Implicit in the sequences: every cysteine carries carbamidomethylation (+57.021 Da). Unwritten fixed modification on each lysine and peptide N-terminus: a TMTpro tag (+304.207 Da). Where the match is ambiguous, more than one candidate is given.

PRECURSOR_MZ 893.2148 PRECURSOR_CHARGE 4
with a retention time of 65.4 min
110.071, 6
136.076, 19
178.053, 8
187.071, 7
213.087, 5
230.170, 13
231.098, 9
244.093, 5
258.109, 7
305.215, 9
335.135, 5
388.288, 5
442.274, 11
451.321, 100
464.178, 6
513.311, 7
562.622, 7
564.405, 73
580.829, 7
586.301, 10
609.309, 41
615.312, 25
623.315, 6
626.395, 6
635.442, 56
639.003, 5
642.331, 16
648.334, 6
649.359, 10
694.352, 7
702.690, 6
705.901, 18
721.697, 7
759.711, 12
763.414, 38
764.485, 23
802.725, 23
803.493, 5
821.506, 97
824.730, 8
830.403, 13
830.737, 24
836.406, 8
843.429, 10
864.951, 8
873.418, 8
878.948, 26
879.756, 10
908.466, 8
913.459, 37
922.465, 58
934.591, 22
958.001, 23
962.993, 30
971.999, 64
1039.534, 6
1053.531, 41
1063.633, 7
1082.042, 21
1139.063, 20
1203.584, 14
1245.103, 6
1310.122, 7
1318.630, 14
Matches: {"HALSAGYRHIDCASVYGNETEIGEALK": "99%"}
Formula: C143[13C]14H247N39[15N]4O49S
Calculated monoisotopic mass: 3568.8230 Da
Precursor mass error: +2.0 ppm
Backbone bonds with an ion: 22 of 26
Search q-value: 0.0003
Neutral mass: 3568.830 Da
Order taken from the database: S4-R8
Peak annotations:
110.071, 6 (imm. H)
136.076, 19 (imm. Y)
178.053, 8 (n/a)
187.071, 7 (internal GE)
213.087, 5 (internal ET-H2O)
230.170, 13 (n/a)
231.098, 9 (internal ET)
244.093, 5 (internal NE)
258.109, 7 (internal GEA)
305.215, 9 (intact tag)
335.135, 5 (internal YGN)
388.288, 5 (n/a)
442.274, 11 (b1)
451.321, 100 (y1)
464.178, 6 (internal YGNE)
513.311, 7 (b2)
562.622, 7 (b12+++)
564.405, 73 (y2)
580.829, 7 (b8++)
586.301, 10 (b13+++)
609.309, 41 (n/a)
615.312, 25 (b14+++)
623.315, 6 (n/a)
626.395, 6 (b3)
635.442, 56 (y3)
639.003, 5 (n/a)
642.331, 16 (n/a)
648.334, 6 (b15+++)
649.359, 10 (b9++)
694.352, 7 (n/a)
702.690, 6 (b16+++)
705.901, 18 (b10++)
721.697, 7 (b17+++)
759.711, 12 (b18+++)
763.414, 38 (b11++)
764.485, 23 (y4)
802.725, 23 (b19+++)
803.493, 5 (y5-H2O)
821.506, 97 (y5)
824.730, 8 (n/a)
830.403, 13 (n/a)
830.737, 24 (n/a)
836.406, 8 (b20+++)
843.429, 10 (b12++)
864.951, 8 (n/a)
873.418, 8 (n/a)
878.948, 26 (b13++)
879.756, 10 (n/a)
908.466, 8 (n/a)
913.459, 37 (b14-H2O++)
922.465, 58 (b14++)
934.591, 22 (y6)
958.001, 23 (n/a)
962.993, 30 (b15-H2O++)
971.999, 64 (b15++)
1039.534, 6 (n/a)
1053.531, 41 (b16++)
1063.633, 7 (y7)
1082.042, 21 (b17++)
1139.063, 20 (b18++)
1203.584, 14 (b19++)
1245.103, 6 (b20-H2O++)
1310.122, 7 (b21-NH3++)
1318.630, 14 (b21++)

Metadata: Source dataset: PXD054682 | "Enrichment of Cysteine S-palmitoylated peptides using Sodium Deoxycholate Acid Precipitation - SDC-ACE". Species in the dataset: Acyrthosiphon pisum and Mus musculus. Peptides were produced with trypsin as the protease. Fragmentation technique: HCD.